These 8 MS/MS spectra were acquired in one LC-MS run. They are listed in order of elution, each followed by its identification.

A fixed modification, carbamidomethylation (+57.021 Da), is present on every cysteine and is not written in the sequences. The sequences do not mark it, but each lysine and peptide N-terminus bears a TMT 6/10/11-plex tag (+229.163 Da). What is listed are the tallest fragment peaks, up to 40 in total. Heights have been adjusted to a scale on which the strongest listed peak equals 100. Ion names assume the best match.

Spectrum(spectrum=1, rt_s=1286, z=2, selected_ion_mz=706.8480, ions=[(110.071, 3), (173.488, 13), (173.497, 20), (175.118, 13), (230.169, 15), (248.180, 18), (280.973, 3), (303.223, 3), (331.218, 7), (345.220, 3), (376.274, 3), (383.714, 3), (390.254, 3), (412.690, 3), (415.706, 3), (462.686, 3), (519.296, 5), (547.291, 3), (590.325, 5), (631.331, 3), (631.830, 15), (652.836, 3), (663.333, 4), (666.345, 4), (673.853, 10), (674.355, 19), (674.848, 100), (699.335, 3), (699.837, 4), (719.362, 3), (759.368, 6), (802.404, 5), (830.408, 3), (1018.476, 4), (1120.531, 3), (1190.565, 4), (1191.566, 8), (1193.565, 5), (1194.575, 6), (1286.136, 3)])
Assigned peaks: y(1) = 175.118, y(3) = 345.220, y(6) = 590.325, y(7) = 719.362, b(1) = 331.218, b(3) = 547.291, y(8)-CH4SO = 802.404, y(10)-CH4SO = 1018.476, b(5)-CH4SO = 759.368, b(6)-CH4SO = 830.408, a(1) = 303.223, a(2) = 390.254, parent-CH4SO²⁺ = 674.848, intact tag = 230.169
Best candidate: TSEM(ox)EASSAVR
Confidence: 0.90
Precursor mass error: -0.1 ppm
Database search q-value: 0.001

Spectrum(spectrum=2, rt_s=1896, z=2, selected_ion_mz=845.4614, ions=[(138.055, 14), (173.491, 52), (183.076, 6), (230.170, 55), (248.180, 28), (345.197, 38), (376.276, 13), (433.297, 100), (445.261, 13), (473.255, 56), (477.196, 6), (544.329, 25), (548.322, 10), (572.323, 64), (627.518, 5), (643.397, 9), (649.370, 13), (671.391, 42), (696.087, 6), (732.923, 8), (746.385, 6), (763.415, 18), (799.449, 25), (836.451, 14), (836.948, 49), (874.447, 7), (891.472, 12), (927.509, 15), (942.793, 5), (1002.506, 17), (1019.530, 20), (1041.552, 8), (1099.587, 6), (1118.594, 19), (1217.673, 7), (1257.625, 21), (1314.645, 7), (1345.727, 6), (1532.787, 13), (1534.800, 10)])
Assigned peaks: y(1) = 376.276, y(2) = 433.297, y(3) = 548.322, y(4) = 649.370, y(5) = 763.415, y(6) = 891.472, y(7) = 1019.530, y(8) = 1118.594, y(9) = 1217.673, y(10) = 1345.727, b(1) = 345.197, b(2) = 473.255, b(3) = 572.323, b(4) = 671.391, b(5) = 799.449, b(6) = 927.509, b(7) = 1041.552, b(9) = 1257.625, b(10) = 1314.645, y(5)-NH3 = 746.385, y(6)-NH3 = 874.447, y(7)-NH3 = 1002.506, a(2) = 445.261, a(3) = 544.329, a(4) = 643.397, parent-H2O²⁺ = 836.451, parent-NH3²⁺ = 836.948, intact tag = 230.170
Best candidate: DQVVQQNTDGK
Confidence: 0.99
Precursor mass error: -1.0 ppm
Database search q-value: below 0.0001

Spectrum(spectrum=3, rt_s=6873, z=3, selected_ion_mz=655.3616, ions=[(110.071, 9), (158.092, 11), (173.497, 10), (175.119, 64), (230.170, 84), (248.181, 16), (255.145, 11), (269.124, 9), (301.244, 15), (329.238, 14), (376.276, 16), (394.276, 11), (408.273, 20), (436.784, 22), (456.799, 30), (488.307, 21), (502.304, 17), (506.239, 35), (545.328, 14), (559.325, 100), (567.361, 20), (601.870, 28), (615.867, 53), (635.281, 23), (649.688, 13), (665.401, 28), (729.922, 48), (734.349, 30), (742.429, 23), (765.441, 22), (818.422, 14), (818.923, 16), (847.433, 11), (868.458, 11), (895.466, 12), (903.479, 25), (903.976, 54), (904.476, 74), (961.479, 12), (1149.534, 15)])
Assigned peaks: y(1) = 175.119, y(4) = 506.239, y(5) = 635.281, y(6) = 734.349, y(7) = 847.433, y(8) = 961.479, y(10) = 1149.534, y(12)²⁺ = 818.422, b(1) = 329.238, b(3)²⁺ = 408.273, b(4)²⁺ = 436.784, b(5)²⁺ = 502.304, b(6)²⁺ = 559.325, b(7)²⁺ = 615.867, b(8)²⁺ = 665.401, b(9)²⁺ = 729.922, b(10)²⁺ = 765.441, y(1)-NH3 = 158.092, a(1) = 301.244, parent-NH3³⁺ = 649.688, intact tag = 230.170, y(12)²⁺+i = 818.923
Best candidate: VKEGMNIVEAMER
Confidence: 0.99
Precursor mass error: -0.3 ppm
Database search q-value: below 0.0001

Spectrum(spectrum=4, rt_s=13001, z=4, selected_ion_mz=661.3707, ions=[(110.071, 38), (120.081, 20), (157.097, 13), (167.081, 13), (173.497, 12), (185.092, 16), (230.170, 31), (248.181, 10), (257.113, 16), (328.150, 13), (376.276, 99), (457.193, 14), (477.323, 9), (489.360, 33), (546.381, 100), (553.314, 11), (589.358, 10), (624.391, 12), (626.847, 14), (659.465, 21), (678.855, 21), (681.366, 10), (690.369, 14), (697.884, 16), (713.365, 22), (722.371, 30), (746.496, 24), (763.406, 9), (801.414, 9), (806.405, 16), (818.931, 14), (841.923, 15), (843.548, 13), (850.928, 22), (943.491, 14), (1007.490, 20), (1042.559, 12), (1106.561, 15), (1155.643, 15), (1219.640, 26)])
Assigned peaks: y(1) = 376.276, y(2) = 489.360, y(3) = 546.381, y(4) = 659.465, y(5) = 746.496, y(6) = 843.548, b(3) = 589.358, b(7) = 1007.490, b(8) = 1106.561, b(9) = 1219.640, b(10)²⁺ = 678.855, b(11)²⁺ = 722.371, b(13)²⁺ = 850.928, b(7)-CH4SO = 943.491, b(8)-CH4SO = 1042.559, b(9)-CH4SO = 1155.643, b(11)-H2O²⁺ = 713.365, b(12)-H2O²⁺ = 806.405, b(13)-H2O²⁺ = 841.923, internal-PS-CO = 157.097, internal-PS-H2O = 167.081, internal-PS = 185.092, imm(H) = 110.071, intact tag = 230.170
Best candidate: M(ox)LVSSEDVLHSWAVPSLGLK
Confidence: 0.99
Precursor mass error: -0.7 ppm
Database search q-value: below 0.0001

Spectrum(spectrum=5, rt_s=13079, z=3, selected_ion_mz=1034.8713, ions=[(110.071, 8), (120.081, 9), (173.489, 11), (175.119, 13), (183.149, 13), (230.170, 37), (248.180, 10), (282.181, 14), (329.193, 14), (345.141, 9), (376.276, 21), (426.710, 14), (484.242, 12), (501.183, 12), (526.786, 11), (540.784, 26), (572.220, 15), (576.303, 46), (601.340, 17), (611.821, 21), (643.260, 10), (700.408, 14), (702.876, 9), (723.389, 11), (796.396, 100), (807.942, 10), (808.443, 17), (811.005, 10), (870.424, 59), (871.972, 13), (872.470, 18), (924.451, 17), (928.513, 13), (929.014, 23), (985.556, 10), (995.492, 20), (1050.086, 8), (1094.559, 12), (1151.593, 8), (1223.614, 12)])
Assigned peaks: y(1) = 175.119, y(3) = 329.193, y(8) = 796.396, y(9) = 924.451, y(10) = 995.492, y(11) = 1094.559, b(5) = 723.389, b(6) = 870.424, b(9) = 1151.593, internal-PLA = 282.181, imm(F) = 120.081, intact tag = 230.170
Best candidate: ATFSSM(ox)PLAASISAVSLEVAQPGPSEGPR
Confidence: 0.90
Precursor mass error: +0.5 ppm
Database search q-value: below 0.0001

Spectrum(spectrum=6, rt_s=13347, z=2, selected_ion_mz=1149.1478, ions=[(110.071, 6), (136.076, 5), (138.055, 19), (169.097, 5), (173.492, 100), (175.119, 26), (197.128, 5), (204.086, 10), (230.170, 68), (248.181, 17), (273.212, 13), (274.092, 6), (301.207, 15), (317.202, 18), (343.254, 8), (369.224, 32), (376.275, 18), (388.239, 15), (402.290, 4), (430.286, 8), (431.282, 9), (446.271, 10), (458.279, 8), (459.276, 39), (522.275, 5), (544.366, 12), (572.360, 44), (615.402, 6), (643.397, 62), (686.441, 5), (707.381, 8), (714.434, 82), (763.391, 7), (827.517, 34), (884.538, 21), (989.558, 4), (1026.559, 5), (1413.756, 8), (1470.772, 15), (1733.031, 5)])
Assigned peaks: y(1) = 175.119, y(4) = 446.271, y(7) = 763.391, y(9) = 989.558, y(13) = 1413.756, y(13)²⁺ = 707.381, y(14) = 1470.772, b(1) = 301.207, b(2) = 388.239, b(3) = 459.276, b(4) = 572.360, b(5) = 643.397, b(6) = 714.434, b(7) = 827.517, b(8) = 884.538, a(1) = 273.212, a(3) = 431.282, a(4) = 544.366, a(5) = 615.402, a(6) = 686.441, intact tag = 230.170
Best candidate: ASALAAIGPPTELLTSEVTAR
Confidence: 0.99
Precursor mass error: -1.3 ppm
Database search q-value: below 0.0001

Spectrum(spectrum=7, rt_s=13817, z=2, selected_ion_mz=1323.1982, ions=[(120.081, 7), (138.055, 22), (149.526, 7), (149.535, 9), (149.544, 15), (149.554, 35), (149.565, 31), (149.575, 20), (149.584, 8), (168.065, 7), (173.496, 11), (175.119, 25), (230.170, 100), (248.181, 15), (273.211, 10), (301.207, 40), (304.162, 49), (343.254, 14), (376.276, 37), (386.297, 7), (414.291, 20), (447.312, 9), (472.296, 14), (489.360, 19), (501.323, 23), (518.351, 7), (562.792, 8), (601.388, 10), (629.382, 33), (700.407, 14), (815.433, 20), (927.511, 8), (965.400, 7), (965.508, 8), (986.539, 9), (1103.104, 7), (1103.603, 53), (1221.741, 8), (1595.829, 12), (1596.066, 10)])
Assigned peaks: y(1) = 175.119, y(2) = 304.162, b(1) = 301.207, b(2) = 414.291, b(3) = 501.323, b(4) = 629.382, b(7) = 927.511, a(1) = 273.211, a(2) = 386.297, a(4) = 601.388, imm(F) = 120.081, intact tag = 230.170
Best candidate: ALSQPSNLLQLNVGNAMFVDER
Confidence: 0.90
Precursor mass error: -1.0 ppm
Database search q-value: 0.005

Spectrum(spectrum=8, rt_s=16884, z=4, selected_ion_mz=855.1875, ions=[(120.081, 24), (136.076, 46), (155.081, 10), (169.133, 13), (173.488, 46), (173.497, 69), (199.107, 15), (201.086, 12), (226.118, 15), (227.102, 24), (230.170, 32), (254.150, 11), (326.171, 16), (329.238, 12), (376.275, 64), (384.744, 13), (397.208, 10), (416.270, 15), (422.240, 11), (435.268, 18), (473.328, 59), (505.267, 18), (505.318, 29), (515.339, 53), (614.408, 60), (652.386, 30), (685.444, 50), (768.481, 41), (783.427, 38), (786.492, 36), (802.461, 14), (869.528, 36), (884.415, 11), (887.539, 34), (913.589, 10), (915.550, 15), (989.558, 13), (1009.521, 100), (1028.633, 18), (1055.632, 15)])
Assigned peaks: y(1) = 376.275, y(2) = 505.318, y(3) = 652.386, y(4) = 783.427, y(6) = 1009.521, y(6)²⁺ = 505.267, b(1) = 329.238, b(2) = 416.270, b(3) = 515.339, b(4) = 614.408, b(5) = 685.444, b(6) = 786.492, b(7) = 887.539, b(9) = 1055.632, b(6)-H2O = 768.481, b(7)-H2O = 869.528, internal-GP = 155.081, internal-TP = 199.107, internal-EA = 201.086, internal-QP = 226.118, internal-PE = 227.102, internal-GPV = 254.150, internal-PVE = 326.171, internal-PVEA = 397.208, internal-PAGPV = 422.240, imm(F) = 120.081, imm(Y) = 136.076, intact tag = 230.170
Best candidate: VSVVATTPAGPVEAFDFAEYQPEMFEK
Confidence: 0.99
Precursor mass error: -1.4 ppm
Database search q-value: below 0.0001

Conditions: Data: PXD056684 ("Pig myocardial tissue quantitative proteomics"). The sample was prepared from Sus scrofa domesticus. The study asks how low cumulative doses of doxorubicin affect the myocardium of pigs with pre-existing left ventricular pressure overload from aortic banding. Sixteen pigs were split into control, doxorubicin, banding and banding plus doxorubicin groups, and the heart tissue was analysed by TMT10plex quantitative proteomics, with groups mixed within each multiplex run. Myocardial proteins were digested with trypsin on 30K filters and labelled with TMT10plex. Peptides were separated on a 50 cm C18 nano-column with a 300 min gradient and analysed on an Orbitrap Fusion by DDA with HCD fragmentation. The sample: strain: Large White; material: myocardial tissue. Proteins were cut into peptides with trypsin. Recorded with HCD fragmentation (instrument: Orbitrap Fusion).